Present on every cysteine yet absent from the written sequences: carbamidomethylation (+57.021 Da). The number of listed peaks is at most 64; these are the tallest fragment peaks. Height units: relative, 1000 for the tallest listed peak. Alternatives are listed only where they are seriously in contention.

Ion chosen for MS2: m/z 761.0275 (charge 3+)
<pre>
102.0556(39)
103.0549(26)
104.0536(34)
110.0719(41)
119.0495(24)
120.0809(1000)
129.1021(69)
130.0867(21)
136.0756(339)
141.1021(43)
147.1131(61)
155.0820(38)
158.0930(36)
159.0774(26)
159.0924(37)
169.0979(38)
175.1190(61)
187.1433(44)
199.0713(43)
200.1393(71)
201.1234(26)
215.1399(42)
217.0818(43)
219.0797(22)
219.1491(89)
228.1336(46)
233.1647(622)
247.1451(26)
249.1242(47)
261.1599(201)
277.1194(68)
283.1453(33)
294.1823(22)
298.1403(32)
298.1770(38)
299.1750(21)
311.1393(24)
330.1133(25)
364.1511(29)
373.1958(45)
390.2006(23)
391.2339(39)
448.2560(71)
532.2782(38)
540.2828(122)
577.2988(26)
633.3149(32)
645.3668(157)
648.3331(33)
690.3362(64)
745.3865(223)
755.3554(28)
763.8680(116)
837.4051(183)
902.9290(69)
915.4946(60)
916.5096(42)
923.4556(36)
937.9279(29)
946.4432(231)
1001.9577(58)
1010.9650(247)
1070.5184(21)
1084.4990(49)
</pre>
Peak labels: 175.1190 [y1 +R]; 532.2782 [y5]; 645.3668 [y6 +L]; 923.4556 [y8 +YD]; 540.2828 [y9^2+ +R]; 633.3149 [y11^2+ +AD]; 690.3362 [y12^2+ +N]; 763.8680 [y13^2+ +F]; 837.4051 [y14^2+ +F]; 902.9290 [y15^2+ +M]; 946.4432 [y16^2+ +S]; 1010.9650 [y17^2+ +E]; 1084.4990 [y18^2+ +F]; 261.1599 [b2 +LF]; 390.2006 [b3 +E]; 158.0930 [y1-17]; 937.9279 [y16-17^2+]; 1001.9577 [y17-18^2+]; 233.1647 [a2]; 199.0713 [internal ES-18]; 201.1234 [internal LS]; 217.0818 [internal ES]; 219.0797 [internal SM]; 249.1242 [internal FE-28]; 277.1194 [internal FE]; 364.1511 [internal FES]; 102.0556 [Imm-E]; 104.0536 [Imm-M]; 120.0809 [Imm-F]; 136.0756 [Imm-Y]
ID: LFESMFFNADRYDLSNVGR
Confidence: firm
Formula: C102H149N27O31S | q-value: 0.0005 | Neutral mass: 2280.061 Da | Stretches of unproven order: A9-D10, Y12-D13, S15-G18

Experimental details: For digestion, trypsin was used. MS/MS on Q Exactive, fragmentation by HCD.